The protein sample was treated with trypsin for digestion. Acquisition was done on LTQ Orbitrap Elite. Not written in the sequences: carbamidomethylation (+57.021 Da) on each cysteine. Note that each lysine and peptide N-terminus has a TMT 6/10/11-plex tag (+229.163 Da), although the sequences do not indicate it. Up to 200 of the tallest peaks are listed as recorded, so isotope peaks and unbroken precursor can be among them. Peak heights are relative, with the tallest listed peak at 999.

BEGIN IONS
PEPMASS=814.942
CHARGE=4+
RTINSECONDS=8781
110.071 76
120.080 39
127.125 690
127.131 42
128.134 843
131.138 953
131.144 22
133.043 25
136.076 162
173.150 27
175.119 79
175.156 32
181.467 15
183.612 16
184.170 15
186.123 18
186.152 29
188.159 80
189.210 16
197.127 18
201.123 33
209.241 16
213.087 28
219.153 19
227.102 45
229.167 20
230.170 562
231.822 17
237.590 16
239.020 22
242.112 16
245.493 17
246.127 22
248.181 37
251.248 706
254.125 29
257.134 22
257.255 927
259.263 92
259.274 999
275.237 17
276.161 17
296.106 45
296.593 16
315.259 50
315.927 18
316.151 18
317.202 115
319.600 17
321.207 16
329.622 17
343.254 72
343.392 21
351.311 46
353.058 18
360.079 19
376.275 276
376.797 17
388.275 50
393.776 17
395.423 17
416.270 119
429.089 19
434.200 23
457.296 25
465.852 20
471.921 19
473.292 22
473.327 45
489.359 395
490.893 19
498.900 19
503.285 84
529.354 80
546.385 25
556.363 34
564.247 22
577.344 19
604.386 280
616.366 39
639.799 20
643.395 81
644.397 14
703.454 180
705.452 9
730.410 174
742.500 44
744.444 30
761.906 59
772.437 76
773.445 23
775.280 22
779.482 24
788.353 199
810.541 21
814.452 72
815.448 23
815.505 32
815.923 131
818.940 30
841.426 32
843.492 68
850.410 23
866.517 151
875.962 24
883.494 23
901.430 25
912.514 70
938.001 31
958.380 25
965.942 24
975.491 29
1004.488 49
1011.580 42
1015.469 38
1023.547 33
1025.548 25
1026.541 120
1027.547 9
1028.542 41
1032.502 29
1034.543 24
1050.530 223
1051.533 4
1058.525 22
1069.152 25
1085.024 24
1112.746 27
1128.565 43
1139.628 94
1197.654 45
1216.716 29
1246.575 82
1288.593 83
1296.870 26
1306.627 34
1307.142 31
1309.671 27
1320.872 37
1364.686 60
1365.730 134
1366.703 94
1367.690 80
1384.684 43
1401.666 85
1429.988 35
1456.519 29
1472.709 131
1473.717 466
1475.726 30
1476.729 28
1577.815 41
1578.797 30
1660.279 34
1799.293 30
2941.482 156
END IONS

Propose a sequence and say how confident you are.
SVLNEYDKDNRVPEICYVDLK 99%

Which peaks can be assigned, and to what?
y1 +K (376.275) | y2 +L (489.359) | y3 +D (604.386) | y4 +V (703.454) | y5 +Y (866.517) | y6 +C (1026.541) | y7 +I (1139.628) | y9 +PE (1365.730) | b1 +S (317.202) | b2 +V (416.270) | b3 +L (529.354) | b4 +N (643.395) | b5 +E (772.437) | b7 +YD (1050.530) | b9 2+ +KD (761.906) | b10 2+ +N (818.940) | b12-NH3 2+ (938.001) | a2 (388.275) | a5 (744.444) | imm(C(cam)) (133.043) | imm(Y) (136.076) | tag ion (230.170) | tag reporter (127.125) | tag reporter (127.131) | tag reporter (128.134) | tag reporter (131.138) | tag reporter (131.144) | b4 13C (644.397) | b5 13C (773.445) | y6 13C (1027.547) | b7 13C (1051.533)

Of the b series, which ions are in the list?
b1, b2, b3, b4, b5, b7, b9 and b10.

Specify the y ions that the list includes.
y1, y2, y3, y4, y5, y6, y7 and y9.

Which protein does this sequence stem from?
Thioredoxin domain-containing protein (MGAL_10B068796, A0A8B6HM16), residues 724 to 744.